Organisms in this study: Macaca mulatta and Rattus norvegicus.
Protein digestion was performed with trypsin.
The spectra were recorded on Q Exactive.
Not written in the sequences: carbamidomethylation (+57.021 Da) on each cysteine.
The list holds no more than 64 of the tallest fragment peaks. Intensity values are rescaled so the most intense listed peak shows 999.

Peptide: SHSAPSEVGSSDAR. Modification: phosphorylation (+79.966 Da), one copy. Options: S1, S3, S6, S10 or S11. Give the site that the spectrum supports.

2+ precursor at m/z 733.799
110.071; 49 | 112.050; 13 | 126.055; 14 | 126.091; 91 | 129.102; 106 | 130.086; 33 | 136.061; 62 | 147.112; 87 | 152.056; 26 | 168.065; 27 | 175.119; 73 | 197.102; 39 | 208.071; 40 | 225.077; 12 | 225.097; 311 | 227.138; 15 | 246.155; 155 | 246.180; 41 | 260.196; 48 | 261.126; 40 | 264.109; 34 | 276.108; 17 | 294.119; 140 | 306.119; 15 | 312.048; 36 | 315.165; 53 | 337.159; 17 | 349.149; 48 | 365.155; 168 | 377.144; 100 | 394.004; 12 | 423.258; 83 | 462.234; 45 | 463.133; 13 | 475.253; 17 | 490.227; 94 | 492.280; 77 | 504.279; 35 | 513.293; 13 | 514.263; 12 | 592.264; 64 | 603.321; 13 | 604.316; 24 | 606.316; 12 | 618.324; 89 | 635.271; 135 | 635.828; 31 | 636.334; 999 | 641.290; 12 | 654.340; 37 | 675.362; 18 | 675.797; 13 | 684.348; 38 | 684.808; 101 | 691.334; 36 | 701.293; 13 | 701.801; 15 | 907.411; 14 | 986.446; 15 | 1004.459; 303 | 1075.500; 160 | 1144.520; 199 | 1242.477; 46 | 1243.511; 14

Placement on S3 fits b2+ at 225.097 and y12+ at 1242.477; placement on S1 does not. The fragment evidence, y9+ at 907.411, y10+ at 1004.459 and y11+ at 1075.500, agrees with S3 but not with S6. Supporting ion data: y6+ at 592.264, y10+ at 1004.459 and y11+ at 1075.500. Fit: S3, not S10. With the modification at S3, the peptide reads SHS[Phospho]APSEVGSSDAR.

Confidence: 99%
Assignments: immonium H at 110.071 | y1+ at 175.119 | a2+ at 197.102 | b2+ at 225.097 | y2+ at 246.155 | b3-H3PO4+ at 294.119 | b4-H3PO4+ at 365.155 | b4+ at 463.133 | y6+ at 592.264 | y13-H3PO4++ at 641.290 | parent-H3PO4++ at 684.808 | y7+ at 691.334 | y9+ at 907.411 | y10-H2O+ at 986.446 | y10+ at 1004.459 | y11+ at 1075.500 | y12-H3PO4+ at 1144.520 | y12+ at 1242.477